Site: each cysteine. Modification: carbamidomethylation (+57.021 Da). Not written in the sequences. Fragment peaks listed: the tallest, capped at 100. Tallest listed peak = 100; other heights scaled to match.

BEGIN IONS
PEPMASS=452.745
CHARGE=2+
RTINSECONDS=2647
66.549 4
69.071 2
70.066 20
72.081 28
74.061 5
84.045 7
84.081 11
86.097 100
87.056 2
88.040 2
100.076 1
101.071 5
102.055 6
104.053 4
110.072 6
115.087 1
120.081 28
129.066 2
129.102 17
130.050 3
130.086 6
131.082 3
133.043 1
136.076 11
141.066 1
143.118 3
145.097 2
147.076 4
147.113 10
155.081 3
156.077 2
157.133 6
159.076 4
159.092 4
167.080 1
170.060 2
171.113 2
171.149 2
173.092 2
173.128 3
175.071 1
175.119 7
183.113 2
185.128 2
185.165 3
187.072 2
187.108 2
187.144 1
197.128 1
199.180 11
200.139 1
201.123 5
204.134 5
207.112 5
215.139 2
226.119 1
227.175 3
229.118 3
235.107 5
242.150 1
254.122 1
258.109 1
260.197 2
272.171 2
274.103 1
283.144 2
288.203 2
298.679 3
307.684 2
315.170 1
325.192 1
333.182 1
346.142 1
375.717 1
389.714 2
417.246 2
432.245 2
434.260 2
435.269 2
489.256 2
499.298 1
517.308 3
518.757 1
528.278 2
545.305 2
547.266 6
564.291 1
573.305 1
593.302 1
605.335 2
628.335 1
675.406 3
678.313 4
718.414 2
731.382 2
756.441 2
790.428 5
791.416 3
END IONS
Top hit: ILMDVEGK, 0.99
Monoisotopic mass: 903.4736 Da
Intensity explained: 47%
Precursor neutral mass: 903.475 Da
Peak identities: {"imm(L/I)": 86.10, "imm(V)": 72.08, "y1-H2O": 129.10, "a2": 199.18, "imm(K-NH3)": 84.08, "y1": 147.11, "imm(E-H2O)": 84.05, "imm(E)": 102.06, "y1-NH3": 130.09, "y2": 204.13, "y6": 678.31, "imm(M)": 104.05, "b2": 227.18, "imm(D)": 88.04, "y2-NH3": 187.11, "y4": 432.25, "int MDV": 346.14, "y3-H2O": 315.17}

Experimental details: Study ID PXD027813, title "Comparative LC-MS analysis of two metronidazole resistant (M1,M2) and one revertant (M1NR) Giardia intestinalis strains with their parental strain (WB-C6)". organism=Giardia lamblia ATCC 50803. Proteomic comparison of two UV-mutagenesis-derived, in vitro selected metronidazole-resistant Giardia intestinalis lines (M1, M2) and a spontaneous sensitive revertant (M1NR) with their parental line WB-C6, to find changes underlying metronidazole resistance. Four replicates per line were grown without metronidazole; M1 was also grown with 20 µM metronidazole. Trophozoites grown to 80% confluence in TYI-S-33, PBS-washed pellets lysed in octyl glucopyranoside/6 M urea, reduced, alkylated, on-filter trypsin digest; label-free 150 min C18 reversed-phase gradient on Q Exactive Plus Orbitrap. Experimental condition: material: trophozoite cells; medium: TYI-S-33; strain: WB-C6; genotype: parental, metronidazole sensitive. For digestion, trypsin was used. The peptide ions were fragmented by HCD; the mass spectrometer was Q Exactive Plus.